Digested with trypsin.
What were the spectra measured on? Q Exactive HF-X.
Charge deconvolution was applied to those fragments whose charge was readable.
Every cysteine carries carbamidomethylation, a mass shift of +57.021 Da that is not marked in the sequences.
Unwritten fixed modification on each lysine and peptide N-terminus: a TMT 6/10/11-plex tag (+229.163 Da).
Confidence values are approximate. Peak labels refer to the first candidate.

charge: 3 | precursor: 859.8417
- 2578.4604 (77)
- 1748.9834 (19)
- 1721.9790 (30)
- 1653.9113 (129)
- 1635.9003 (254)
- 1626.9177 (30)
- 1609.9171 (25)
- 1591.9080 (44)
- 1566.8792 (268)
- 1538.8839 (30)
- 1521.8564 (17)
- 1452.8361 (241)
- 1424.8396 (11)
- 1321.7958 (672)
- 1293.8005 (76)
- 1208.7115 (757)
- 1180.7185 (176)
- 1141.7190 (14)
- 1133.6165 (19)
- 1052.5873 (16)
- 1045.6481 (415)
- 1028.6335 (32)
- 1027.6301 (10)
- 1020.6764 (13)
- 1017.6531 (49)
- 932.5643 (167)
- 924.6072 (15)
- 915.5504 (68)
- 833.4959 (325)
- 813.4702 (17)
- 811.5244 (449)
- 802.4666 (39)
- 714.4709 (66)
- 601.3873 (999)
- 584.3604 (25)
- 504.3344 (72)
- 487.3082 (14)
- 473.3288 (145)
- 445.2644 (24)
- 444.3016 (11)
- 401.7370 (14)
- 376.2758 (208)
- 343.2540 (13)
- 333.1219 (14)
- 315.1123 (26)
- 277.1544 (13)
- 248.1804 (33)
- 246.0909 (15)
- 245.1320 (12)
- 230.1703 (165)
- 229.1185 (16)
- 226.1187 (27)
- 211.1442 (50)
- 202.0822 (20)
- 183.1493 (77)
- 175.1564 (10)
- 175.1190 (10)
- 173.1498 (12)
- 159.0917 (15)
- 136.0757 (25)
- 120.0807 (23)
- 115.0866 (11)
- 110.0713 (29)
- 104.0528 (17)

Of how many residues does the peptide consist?
A total of 16 residues.

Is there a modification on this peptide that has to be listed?
Negative.

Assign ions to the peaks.
y1+ (376.2758), y2+ (504.3344), y3+ (601.3873), y4+ (714.4709), y5+ (811.5244), y6+ (924.6072), b3+ (833.4959), b4+ (932.5643), b5+ (1045.6481), b6+ (1208.7115), b7+ (1321.7958), b8+ (1452.8361), b9+ (1566.8792), b10+ (1653.9113), y2-NH3+ (487.3082), y3-NH3+ (584.3604), b5-H2O+ (1027.6301), b10-H2O+ (1635.9003), b11-H2O+ (1748.9834), a5+ (1017.6531), a6+ (1180.7185), a7+ (1293.8005), a8+ (1424.8396), a9+ (1538.8839), internal-IP-CO (183.1493), internal-NS (202.0822), internal-IP (211.1442), internal-PQ (226.1187), internal-LM (245.1320), internal-MN (246.0909), internal-LY (277.1544), internal-MNS-H2O (315.1123), internal-MNS (333.1219), imm M (104.0528), imm Y (136.0757), whole tag (230.1703)

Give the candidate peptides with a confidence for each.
{"MKDVLYLMNSIPLPQK": 0.99}

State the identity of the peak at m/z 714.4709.
It is y4+ at m/z 714.4709: the last 4 residues (LPQK), charge 1+.